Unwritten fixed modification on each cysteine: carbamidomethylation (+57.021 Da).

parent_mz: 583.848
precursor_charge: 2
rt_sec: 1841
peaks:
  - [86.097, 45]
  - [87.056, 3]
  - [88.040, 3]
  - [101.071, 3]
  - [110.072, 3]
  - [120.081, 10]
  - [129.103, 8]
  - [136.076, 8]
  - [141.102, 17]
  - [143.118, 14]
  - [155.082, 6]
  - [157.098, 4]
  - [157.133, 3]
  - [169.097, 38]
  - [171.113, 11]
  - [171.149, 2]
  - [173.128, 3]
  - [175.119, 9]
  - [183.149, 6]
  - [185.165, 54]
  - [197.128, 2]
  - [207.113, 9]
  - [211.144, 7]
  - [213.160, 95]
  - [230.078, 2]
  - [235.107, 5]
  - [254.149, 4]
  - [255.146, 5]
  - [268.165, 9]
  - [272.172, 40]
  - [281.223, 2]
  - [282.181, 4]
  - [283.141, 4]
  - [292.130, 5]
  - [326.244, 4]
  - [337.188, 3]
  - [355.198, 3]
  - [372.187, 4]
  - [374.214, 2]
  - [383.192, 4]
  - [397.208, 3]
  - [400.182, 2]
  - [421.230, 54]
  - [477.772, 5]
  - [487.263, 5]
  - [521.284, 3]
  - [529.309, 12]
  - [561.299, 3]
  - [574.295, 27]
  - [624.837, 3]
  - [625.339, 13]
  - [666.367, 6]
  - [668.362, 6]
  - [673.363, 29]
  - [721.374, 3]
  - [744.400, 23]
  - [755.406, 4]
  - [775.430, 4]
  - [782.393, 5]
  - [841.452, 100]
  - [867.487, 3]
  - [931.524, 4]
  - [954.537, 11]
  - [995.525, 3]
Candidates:
1. VLLPAVSSQPR | high
Explained intensity: 79%; Cleavages seen: 8 of 10; Measured neutral mass: 1165.681 Da; Residues whose order the peaks leave open: V1-L2, S8-Q9
Fragment assignments:
mz,ion
175.119,y1+
272.172,y2+
487.263,y4+
574.295,y5+
673.363,y6+
337.188,y6++
744.400,y7+
841.452,y8+
421.230,y8++
954.537,y9+
477.772,y9++
213.160,b2+
326.244,b3+
255.146,y2-NH3+
185.165,a2+
141.102,int(PA-CO)
143.118,int(AV-CO)
169.097,int(PA)
171.113,int(AV)
183.149,int(LP-CO)
211.144,int(LP)
268.165,int(PAV)
282.181,int(LPA)
355.198,int(PAVS)
400.182,int(SSQP)
86.097,imm. L/I
101.071,imm. Q

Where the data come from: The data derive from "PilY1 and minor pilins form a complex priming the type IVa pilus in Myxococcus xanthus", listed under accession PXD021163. Taxonomy: Myxococcus xanthus DK 1622. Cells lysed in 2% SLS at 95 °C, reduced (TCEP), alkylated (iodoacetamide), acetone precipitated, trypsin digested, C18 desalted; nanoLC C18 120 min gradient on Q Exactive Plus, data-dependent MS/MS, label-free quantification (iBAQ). Sample details: strain: DK1622 derivative. Enzyme used for proteolysis: trypsin.